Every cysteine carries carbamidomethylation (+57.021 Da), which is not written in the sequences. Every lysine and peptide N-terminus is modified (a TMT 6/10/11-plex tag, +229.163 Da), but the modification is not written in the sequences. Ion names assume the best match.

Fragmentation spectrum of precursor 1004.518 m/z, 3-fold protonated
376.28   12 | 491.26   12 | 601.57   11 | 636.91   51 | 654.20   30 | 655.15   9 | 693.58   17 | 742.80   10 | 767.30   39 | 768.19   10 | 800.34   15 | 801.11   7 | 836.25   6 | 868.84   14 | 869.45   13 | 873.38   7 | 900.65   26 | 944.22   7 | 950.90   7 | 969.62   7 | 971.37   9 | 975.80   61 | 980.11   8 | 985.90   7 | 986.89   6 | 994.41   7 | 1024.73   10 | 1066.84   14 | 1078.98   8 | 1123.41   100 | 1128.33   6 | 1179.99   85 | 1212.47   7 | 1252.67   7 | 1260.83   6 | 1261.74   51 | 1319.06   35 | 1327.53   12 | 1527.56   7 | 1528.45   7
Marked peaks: b17(2+) (1123.41), b18(2+) (1179.99), b9(2+) (636.91), y4 (767.30), b20(2+) (1319.06), y3 (654.20), b14(2+) (900.65), b10(2+) (693.58), b12(2+) (800.34), b16(2+) (1066.84), y2 (491.26), y1 (376.28), b8(2+) (601.57), y4 M+1 (768.19), b11(2+) (742.80), y3 M+1 (655.15), y10 M+1 (1528.45), y10 (1527.56), y7 (1212.47), y6 (994.41), b13(2+) (836.25)
Assignment: VHTVEDYQAIVDAEW(diox)NILYDK
How sure: 0.90
PTMs: dioxidation on W15; Elemental formula: C131[13C]8H209N29[15N]2O43; Monoisotopic mass: 3010.5330 Da; Explained intensity: 67%; Bond coverage: 13 of 20; Observed mass: 3010.532 Da; Residues the ladder does not order: V1-Q8

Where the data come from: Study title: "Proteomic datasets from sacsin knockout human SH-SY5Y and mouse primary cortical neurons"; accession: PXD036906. Derived from Mus musculus. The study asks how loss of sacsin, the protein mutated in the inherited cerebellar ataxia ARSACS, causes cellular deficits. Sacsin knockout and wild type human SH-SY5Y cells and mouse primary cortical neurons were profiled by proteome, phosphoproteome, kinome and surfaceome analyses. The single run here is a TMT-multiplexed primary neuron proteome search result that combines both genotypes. The sample was digested using trypsin. Fragmentation technique: CID. Fragments were measured at unit resolution, so match them within 0.5 m/z.